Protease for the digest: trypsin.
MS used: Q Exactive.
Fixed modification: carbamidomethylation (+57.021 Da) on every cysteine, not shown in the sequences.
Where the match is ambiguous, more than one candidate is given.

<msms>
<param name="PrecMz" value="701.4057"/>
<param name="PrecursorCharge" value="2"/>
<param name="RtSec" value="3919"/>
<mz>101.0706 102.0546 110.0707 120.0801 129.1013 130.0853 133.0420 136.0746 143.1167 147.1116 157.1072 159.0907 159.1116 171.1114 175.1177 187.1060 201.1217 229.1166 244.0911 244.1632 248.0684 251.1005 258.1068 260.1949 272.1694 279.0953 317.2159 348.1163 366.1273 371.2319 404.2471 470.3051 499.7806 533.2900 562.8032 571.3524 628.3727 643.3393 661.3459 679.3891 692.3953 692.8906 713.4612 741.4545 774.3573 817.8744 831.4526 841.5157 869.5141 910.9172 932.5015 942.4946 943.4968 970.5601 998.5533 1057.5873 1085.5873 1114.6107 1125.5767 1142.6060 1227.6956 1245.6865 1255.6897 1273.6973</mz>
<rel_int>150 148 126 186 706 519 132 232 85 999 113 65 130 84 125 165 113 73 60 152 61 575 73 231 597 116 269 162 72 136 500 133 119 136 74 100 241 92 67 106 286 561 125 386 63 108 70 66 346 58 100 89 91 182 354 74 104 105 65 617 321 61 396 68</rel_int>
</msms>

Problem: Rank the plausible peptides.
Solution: RLTVTGLQESGLK (99%)

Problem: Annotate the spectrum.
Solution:
101.0706 Imm-Q
102.0546 Imm-E
129.1013 y1-H2O
130.0853 y1-NH3
143.1167 internal GL-CO
147.1116 y1
171.1114 internal GL
201.1217 internal TV
258.1068 internal QE
260.1949 y2
317.2159 y3
371.2319 b7++
404.2471 y4
470.3051 b4
499.7806 b9++
533.2900 y5
562.8032 b11-H2O++
571.3524 b5
628.3727 b6
643.3393 y6-H2O
661.3459 y6
692.3953 precursor-H2O++
692.8906 precursor-NH3++
713.4612 a7
741.4545 b7
831.4526 y8
841.5157 a8
869.5141 b8
932.5015 y9
970.5601 a9
998.5533 b9
1057.5873 a10
1085.5873 b10
1114.6107 y11-H2O
1125.5767 b11-NH3
1142.6060 b11
1227.6956 y12-H2O
1245.6865 y12
1255.6897 b12

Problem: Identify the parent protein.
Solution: Filamin B (FLNB, A0A671XTP3), residues 2334 to 2346.

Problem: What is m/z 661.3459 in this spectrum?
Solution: m/z 661.3459 = y6; the last 6 residues (QESGLK), charge 1+.

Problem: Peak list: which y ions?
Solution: y1, y2, y3, y4, y5, y6, y8, y9 and y12.

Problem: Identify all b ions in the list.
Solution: b4, b5, b6, b7, b8, b9, b10, b11 and b12.